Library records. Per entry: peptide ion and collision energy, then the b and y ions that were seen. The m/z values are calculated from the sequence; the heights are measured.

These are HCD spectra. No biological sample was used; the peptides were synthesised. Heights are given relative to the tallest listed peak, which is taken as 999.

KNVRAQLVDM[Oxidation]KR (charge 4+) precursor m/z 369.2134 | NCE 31
152.111 25 y2^2
175.119 557 y1
225.628 999 y3^2
243.145 28 b2
249.661 11 b4^2
283.142 48 y4^2
303.214 424 y2
332.676 73 y5^2
342.214 36 b3
349.209 480 b6^2
389.218 40 y6^2
405.751 308 b7^2
411.236 45 y10^3
449.250 124 y11^3
450.249 131 y3
455.285 172 b8^2
498.315 33 b4
512.799 240 b9^2
565.276 365 y4
566.816 35 y9^2
616.351 27 y10^2
664.345 145 y5
697.410 132 b6
777.429 33 y6
810.494 67 b7

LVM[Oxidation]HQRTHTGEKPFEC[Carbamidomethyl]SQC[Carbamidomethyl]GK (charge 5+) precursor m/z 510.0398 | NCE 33
147.113 250 y1
204.134 438 y2
213.160 168 b2
364.165 768 y3
492.223 128 y4
510.264 999 b8^2
556.729 343 y9^2
579.255 601 y5
603.302 218 b15^3
653.820 184 b11^2
683.979 280 y17^3
713.808 221 y12^2
729.665 354 y18^3
739.286 659 y6
764.332 185 y13^2
1015.397 187 y8
1112.450 312 y9

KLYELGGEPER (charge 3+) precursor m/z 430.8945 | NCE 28
175.119 176 y1
201.111 322 y3^2
242.186 27 b2
267.650 8 b4^2
304.162 56 y2
352.703 21 b6^2
401.214 999 y3
405.250 50 b3
530.257 58 y4
534.292 343 b4
587.278 183 y5
644.300 297 y6
647.376 99 b5
704.398 51 b6
757.384 21 y7
761.419 146 b7
890.462 27 b8

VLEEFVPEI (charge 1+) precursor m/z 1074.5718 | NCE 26
213.160 61 b2
342.202 98 b3
358.197 695 y3
457.266 204 y4
471.245 182 b4
618.313 999 b5
717.382 907 b6
814.435 28 b7

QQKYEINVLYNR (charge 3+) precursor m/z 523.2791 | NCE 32
175.119 104 y1
226.616 12 y3^2
257.124 26 b2
283.158 46 y4^2
289.162 104 y2
332.692 10 y5^2
339.166 15 b5^2
385.219 4 b3
395.708 11 b6^2
452.225 884 y3
452.730 28 b7^2
502.264 11 b8^2
548.283 50 b4
565.309 999 y4
592.309 7 y9^2
656.356 32 y10^2
664.378 329 y5
677.325 58 b5
720.386 4 y11^2
778.421 292 y6
790.409 43 b6
891.505 25 y7
904.452 34 b7
1003.521 12 b8
1020.547 9 y8
1183.611 14 y9

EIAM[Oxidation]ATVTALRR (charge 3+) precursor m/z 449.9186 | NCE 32
175.119 289 y1
243.134 60 b2
258.174 14 y4^2
308.698 65 y5^2
331.220 13 y2
358.232 125 y6^2
408.756 323 y7^2
444.275 999 y8^2
515.341 48 y4
517.792 288 y9^2
553.311 528 y10^2
609.853 19 y11^2
616.389 100 y5
715.457 40 y6
816.505 32 y7
887.542 24 y8

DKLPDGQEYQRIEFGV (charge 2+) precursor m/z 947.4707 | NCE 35
118.086 33 y1
175.108 63 y2
244.129 602 b2
322.176 182 y3
357.213 669 b3
454.266 23 b4
569.293 58 b5
720.404 112 y6
769.368 999 y13^2
825.910 27 y14^2
848.462 148 y7
1011.526 254 y8
1140.568 160 y9
1268.627 41 y10
1325.648 529 y11
1440.675 216 y12
1537.728 240 y13